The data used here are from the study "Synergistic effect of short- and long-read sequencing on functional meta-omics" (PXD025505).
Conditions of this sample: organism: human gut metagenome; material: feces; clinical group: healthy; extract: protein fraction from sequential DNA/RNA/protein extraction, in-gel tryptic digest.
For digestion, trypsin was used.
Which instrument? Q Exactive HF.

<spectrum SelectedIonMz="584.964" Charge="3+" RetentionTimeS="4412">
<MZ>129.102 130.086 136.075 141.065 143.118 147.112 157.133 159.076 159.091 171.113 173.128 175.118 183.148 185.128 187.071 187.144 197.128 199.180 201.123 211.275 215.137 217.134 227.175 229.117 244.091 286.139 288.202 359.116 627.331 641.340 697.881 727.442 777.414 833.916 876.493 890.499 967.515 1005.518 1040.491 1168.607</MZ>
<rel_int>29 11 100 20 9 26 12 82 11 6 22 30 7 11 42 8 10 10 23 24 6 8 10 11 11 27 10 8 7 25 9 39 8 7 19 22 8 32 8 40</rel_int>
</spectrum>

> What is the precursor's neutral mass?
First m/z − 1.00728, then × 3: 1751.870 Da.

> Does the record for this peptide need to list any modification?
Modifications to report: none.

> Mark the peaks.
[(147.112, "y1"), (777.414, "y6"), (890.499, "y7"), (1005.518, "y8"), (1168.607, "y9"), (641.340, "y10²⁺"), (697.881, "y11²⁺"), (187.071, "b2"), (244.091, "b3"), (359.116, "b4"), (129.102, "y1-H2O"), (130.086, "y1-NH3"), (159.076, "a2"), (197.128, "internal PV"), (199.180, "internal II-CO"), (201.123, "internal DI-CO"), (227.175, "internal II"), (229.117, "internal DI"), (286.139, "internal GDI"), (136.075, "Imm-Y")]

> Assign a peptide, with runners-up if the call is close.
DAGDIIYDLDRPVYK (0.99)

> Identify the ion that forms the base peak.
m/z 136.075 is assigned as Imm-Y, that is, the immonium ion of tyrosine.

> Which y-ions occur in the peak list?
y1, y6, y7, y8, y9, y10 and y11.

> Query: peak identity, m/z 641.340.
It is y10²⁺ at m/z 641.340: the last 10 residues (IYDLDRPVYK), charge 2+.

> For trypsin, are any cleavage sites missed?
Zero missed sites.